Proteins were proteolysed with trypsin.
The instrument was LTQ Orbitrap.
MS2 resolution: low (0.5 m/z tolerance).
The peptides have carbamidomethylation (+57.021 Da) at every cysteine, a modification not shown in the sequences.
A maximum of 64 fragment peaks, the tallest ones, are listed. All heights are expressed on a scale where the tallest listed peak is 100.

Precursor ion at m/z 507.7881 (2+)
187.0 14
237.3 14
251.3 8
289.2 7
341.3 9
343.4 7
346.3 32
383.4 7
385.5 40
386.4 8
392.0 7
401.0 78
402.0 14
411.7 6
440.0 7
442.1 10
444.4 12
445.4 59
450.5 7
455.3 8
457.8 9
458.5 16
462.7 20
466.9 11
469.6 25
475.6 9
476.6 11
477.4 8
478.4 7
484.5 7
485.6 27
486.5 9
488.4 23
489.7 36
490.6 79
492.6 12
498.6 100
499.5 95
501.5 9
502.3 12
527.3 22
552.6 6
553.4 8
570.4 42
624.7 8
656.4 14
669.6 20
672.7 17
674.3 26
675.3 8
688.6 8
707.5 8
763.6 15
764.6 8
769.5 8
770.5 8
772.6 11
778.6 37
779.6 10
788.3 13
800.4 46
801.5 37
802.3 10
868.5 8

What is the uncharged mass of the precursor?
Take the m/z, subtract 1.00728, multiply what remains by 2, and you get 1013.562 Da.

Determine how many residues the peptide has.
9 residues long.

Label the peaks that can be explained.
y2 (289.2); b3 (343.4); y3 (346.3); y7++ (401.0); y4 (445.4); parent-H2O++ (498.6); b5-H2O (552.6); b5-NH3 (553.4); b5 (570.4); b6 (669.6); y6 (672.7); y7 (800.4)

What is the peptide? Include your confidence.
TIQNIVGNR
Estimated probability: 95%